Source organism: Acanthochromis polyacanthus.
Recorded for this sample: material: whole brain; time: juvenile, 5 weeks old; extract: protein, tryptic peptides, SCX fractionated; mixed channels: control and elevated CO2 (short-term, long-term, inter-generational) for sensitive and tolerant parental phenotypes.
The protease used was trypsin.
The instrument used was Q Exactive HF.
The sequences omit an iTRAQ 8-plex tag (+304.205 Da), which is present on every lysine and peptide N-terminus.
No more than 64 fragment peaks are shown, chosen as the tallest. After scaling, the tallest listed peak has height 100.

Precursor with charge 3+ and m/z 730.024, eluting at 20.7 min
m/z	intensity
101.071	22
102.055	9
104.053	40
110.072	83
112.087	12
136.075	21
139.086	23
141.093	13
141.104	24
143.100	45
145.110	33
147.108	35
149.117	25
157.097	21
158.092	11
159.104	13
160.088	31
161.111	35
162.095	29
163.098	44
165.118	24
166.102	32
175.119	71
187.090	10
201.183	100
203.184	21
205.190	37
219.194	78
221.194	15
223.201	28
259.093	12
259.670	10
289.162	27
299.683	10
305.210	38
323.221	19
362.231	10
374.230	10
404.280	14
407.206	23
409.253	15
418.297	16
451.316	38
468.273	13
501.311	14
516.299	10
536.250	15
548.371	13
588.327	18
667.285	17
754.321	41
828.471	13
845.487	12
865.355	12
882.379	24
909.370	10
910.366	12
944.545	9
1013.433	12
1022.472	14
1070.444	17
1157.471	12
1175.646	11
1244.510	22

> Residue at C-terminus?
Arginine, symbol R.

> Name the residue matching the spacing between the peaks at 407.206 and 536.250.
Measured gap 129.044 versus residue mass 129.043: a match to glutamate (E).

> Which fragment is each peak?
175.119: y1 | 407.206: y3 | 536.250: y4 | 667.285: y5 | 754.321: y6 | 882.379: y7 | 1013.433: y8 | 1070.444: y9 | 1157.471: y10 | 1244.510: y11 | 362.231: b1 | 259.670: b2^2 | 845.487: b5 | 516.299: b7^2 | 1175.646: b9 | 588.327: b9^2 | 158.092: y1-NH3 | 865.355: y7-NH3 | 501.311: b2-NH3 | 299.683: b3-NH3^2 | 828.471: b5-NH3 | 101.071: Imm-Q | 102.055: Imm-E | 104.053: Imm-M | 112.087: Imm-R-NH3 | 305.210: tag ion

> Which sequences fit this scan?
  GRPMVVSSGMQSMETMR (0.99)

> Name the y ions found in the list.
y1, y3, y4, y5, y6, y7, y8, y9, y10 and y11.

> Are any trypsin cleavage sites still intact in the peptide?
No missed cleavages.